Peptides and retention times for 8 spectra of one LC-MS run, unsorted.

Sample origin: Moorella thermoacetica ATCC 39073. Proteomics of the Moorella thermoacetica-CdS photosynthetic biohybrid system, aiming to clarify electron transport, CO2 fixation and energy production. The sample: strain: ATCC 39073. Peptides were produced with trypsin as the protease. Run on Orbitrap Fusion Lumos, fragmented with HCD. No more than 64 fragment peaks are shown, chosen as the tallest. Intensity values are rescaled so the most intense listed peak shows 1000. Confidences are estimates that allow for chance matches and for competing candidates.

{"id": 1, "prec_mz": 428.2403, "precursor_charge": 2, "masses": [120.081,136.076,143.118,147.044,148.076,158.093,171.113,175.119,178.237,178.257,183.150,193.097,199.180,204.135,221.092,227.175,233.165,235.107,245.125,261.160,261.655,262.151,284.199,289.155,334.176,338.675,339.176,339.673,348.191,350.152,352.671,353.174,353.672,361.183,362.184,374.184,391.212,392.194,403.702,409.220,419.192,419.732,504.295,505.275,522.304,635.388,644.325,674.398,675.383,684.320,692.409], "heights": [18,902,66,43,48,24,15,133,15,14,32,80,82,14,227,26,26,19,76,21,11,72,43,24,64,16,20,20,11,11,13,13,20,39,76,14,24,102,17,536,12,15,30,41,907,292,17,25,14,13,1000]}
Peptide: YGIIFSR 0.99
Identified fragments: 120.081 imm. F | 136.076 imm. Y | 143.118 GI-CO internal | 158.093 y1-NH3 | 171.113 GI internal | 175.119 y1 | 193.097 a2 | 199.180 II-CO internal | 221.092 b2 | 227.175 II internal | 233.165 IF-CO internal | 235.107 FS internal | 245.125 y2-NH3 | 261.160 IF internal | 261.655 y4^2+ | 262.151 y2 | 284.199 GII internal | 334.176 b3 | 348.191 IFS internal | 391.212 y3-H2O | 392.194 y3-NH3 | 409.220 y3 | 504.295 y4-H2O | 505.275 y4-NH3 | 522.304 y4 | 635.388 y5 | 674.398 y6-H2O | 675.383 y6-NH3 | 692.409 y6
Elution time: 56.9 minutes

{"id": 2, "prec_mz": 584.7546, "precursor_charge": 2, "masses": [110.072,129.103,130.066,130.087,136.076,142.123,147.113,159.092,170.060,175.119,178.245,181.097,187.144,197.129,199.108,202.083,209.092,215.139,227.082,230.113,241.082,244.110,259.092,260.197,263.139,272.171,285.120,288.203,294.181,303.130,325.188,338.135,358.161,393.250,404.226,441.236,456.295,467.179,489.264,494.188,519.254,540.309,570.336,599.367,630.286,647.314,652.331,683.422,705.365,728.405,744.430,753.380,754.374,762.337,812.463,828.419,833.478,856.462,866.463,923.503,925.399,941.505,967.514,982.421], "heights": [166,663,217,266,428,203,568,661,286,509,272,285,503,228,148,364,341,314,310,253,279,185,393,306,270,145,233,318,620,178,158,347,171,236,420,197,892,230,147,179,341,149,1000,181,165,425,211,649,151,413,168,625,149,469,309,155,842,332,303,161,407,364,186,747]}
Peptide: WGYDQN(+0.98)GTAR 0.99
Identified fragments: 136.076 imm. Y | 159.092 imm. W | 175.119 y1 | 230.113 GTA internal | 244.110 b2 | 404.226 y4 | 519.254 y5 | 630.286 y6-NH3 | 647.314 y6 | 762.337 y7 | 925.399 y8 | 982.421 y9
Elution time: 35.0 minutes

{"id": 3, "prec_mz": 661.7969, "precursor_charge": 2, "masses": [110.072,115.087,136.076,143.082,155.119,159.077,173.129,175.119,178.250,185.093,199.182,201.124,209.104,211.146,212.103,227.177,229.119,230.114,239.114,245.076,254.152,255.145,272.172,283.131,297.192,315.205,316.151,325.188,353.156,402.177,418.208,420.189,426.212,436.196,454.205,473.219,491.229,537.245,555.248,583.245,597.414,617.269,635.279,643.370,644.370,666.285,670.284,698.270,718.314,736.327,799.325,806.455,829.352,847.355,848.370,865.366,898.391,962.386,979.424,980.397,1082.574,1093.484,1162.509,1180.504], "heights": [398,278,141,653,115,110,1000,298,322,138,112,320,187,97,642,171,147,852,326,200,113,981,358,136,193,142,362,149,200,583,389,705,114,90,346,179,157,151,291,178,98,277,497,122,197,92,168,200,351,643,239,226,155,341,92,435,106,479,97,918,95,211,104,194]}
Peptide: AASLN(+0.98)ETGSAHTY 0.99
Identified fragments: 110.072 imm. H | 115.087 a2 | 136.076 imm. Y | 143.082 b2 | 159.077 AS internal | 173.129 SL-CO internal | 201.124 SL internal | 209.104 AH internal | 212.103 b3-H2O | 229.119 LN(+0.98) internal | 230.114 b3 | 239.114 HT internal | 245.076 N(+0.98)E internal | 283.131 y2 | 316.151 SLN(+0.98) internal | 325.188 b4-H2O | 353.156 GSAH internal | 402.177 y3-H2O | 420.189 y3 | 473.219 y4-H2O | 491.229 y4 | 617.269 y6-H2O | 635.279 y6 | 718.314 y7-H2O | 736.327 y7 | 847.355 y8-H2O | 865.366 y8 | 962.386 y9-H2O | 980.397 y9 | 1093.484 y10 | 1162.509 y11-H2O | 1180.504 y11
Elution time: 28.9 minutes

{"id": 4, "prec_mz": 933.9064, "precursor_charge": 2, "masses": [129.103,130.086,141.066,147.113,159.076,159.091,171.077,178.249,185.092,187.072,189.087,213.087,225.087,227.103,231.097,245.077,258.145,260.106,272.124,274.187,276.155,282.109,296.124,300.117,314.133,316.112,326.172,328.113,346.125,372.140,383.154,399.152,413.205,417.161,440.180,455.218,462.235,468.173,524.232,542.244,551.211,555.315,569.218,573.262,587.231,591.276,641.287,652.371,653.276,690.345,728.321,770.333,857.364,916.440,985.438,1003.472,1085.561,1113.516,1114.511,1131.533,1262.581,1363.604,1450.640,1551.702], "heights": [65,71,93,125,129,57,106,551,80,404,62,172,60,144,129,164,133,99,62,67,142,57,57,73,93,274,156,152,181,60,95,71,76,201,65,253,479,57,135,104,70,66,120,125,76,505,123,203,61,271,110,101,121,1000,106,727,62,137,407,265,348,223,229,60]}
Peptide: ADETSTMQSPEVEWEK 0.99
Identified fragments: 129.103 y1-H2O | 130.086 y1-NH3 | 147.113 y1 | 159.076 a2 | 159.091 imm. W | 171.077 TS-H2O internal | 185.092 SP internal | 187.072 b2 | 189.087 TS internal | 213.087 ET-H2O internal | 227.103 PE internal | 231.097 ET internal | 245.077 DE internal | 258.145 y2-H2O | 260.106 MQ internal | 276.155 y2 | 296.124 SPE-H2O internal | 314.133 SPE internal | 316.112 b3 | 326.172 PEV internal | 328.113 DET-H2O internal | 346.125 DET internal | 399.152 b4-H2O | 413.205 SPEV internal | 417.161 b4 | 462.235 y3 | 573.262 y4-H2O | 587.231 b6-H2O | 591.276 y4 | 690.345 y5 | 770.333 PEVEWE internal | 916.440 y7 | 1003.472 y8 | 1113.516 y9-H2O | 1114.511 y9-NH3 | 1131.533 y9 | 1262.581 y10 | 1363.604 y11 | 1450.640 y12 | 1551.702 y13
Elution time: 58.1 minutes

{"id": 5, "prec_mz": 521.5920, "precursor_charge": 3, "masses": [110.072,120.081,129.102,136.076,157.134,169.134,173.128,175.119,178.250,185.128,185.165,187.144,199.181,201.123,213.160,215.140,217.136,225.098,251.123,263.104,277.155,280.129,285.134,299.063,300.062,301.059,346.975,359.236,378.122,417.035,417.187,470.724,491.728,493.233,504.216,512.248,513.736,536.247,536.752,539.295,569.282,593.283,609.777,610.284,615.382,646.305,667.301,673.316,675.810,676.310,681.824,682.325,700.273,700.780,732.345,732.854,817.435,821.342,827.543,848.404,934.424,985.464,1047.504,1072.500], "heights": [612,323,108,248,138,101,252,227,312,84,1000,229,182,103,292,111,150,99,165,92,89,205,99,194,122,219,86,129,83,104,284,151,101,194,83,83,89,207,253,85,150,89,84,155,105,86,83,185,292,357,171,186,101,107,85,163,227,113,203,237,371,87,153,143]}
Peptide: VLMFSHGFNIHFN 0.99
Identified fragments: 110.072 imm. H | 120.081 imm. F | 185.165 a2 | 213.160 b2 | 263.104 y2-NH3 | 280.129 y2 | 417.187 y3 | 493.233 y8^2+ | 536.752 y9^2+ | 610.284 y10^2+ | 667.301 y11-NH3^2+ | 675.810 y11^2+ | 676.310 y11^2+ isotope | 732.345 y12^2+ | 848.404 y7 | 985.464 y8 | 1072.500 y9
Elution time: 86.5 minutes

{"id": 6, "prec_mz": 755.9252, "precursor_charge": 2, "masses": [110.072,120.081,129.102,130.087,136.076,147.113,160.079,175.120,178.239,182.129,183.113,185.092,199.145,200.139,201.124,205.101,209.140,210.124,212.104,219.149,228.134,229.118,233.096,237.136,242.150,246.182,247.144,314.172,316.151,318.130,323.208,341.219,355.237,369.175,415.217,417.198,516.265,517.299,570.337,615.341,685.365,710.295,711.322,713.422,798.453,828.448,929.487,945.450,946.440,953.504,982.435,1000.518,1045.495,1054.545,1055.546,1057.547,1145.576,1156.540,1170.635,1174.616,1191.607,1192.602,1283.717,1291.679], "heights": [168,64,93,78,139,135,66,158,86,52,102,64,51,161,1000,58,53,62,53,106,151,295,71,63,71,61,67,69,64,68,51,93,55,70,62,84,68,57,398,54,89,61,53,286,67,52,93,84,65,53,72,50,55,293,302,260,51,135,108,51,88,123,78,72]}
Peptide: QVLLGAMIN(+0.98)GPAVAR 0.98
Identified fragments: 175.120 y1 | 200.139 a2 | 210.124 b2-H2O | 228.134 b2 | 242.150 LGA internal | 323.208 b3-H2O | 341.219 b3 | 355.237 LLGA internal | 570.337 y6 | 685.365 y7 | 798.453 y8 | 929.487 y9 | 1000.518 y10 | 1057.547 y11 | 1170.635 y12 | 1283.717 y13
Elution time: 82.4 minutes

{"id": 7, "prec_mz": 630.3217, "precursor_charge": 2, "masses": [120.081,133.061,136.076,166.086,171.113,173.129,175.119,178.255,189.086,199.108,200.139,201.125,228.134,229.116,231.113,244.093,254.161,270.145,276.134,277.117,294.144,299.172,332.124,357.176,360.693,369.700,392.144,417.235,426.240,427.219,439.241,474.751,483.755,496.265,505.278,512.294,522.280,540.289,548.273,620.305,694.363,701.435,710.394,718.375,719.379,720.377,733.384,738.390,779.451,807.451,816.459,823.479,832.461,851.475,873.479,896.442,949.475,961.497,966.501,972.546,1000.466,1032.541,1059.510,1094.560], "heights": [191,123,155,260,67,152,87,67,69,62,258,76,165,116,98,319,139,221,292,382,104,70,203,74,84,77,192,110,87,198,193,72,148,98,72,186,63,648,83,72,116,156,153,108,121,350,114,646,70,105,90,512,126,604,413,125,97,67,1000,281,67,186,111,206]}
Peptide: RPGQTPTLDQF 0.99
Identified fragments: 120.081 imm. F | 166.086 y1 | 171.113 TP-CO internal | 199.108 TP internal | 201.125 LD-CO internal | 229.116 LD internal | 244.093 DQ internal | 254.161 b2 | 276.134 y2-H2O | 277.117 y2-NH3 | 294.144 y2 | 357.176 LDQ internal | 360.693 b7-H2O^2+ | 369.700 b7^2+ | 392.144 y3-NH3 | 417.235 b8-H2O^2+ | 426.240 b8^2+ | 427.219 PTLD internal | 439.241 b4 | 474.751 b9-H2O^2+ | 483.755 b9^2+ | 512.294 a5 | 522.280 b5-H2O | 540.289 b5 | 710.394 a7 | 720.377 b7-H2O | 738.390 b7 | 823.479 a8 | 851.475 b8 | 966.501 b9 | 1094.560 b10
Elution time: 51.3 minutes

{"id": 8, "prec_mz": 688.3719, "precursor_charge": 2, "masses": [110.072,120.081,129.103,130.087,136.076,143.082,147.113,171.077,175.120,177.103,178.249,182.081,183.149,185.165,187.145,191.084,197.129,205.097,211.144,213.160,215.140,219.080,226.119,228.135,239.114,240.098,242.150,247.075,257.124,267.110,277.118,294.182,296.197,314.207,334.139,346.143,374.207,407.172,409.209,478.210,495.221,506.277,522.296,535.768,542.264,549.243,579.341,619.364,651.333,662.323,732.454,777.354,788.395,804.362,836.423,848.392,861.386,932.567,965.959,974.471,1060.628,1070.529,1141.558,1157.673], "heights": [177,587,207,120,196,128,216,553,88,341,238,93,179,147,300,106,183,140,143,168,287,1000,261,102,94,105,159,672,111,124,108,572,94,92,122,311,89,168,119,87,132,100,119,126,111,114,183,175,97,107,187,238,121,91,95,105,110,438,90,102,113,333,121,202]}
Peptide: SMPQSLILLMSR 0.90
Identified fragments: 175.120 y1 | 191.084 a2 | 219.080 b2 | 296.197 SLI-H2O internal | 314.207 SLI internal | 506.277 y4 | 522.296 y9-NH3^2+ | 579.341 y10^2+ | 619.364 y5 | 732.454 y6 | 932.567 y8 | 1060.628 y9 | 1157.673 y10
Elution time: 99.9 minutes